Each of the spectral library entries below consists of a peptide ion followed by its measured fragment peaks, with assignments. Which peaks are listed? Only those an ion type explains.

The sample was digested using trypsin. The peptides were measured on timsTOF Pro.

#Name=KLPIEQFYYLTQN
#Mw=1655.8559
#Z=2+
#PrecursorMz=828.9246
Peak m/z, INTENSITY, Annotation
261.115, 518, y2+
345.133, 358, y3-NH3+
362.164, 1000, y3+
510.279, 234, b8++
638.306, 208, y5+
709.416, 267, b6+
754.393, 417, b12-NH3++
778.370, 383, internal PIEQFY
819.921, 429, p-H2O++
856.493, 392, b7+
1019.549, 653, b8+
1182.603, 313, b9+
Probability: 99%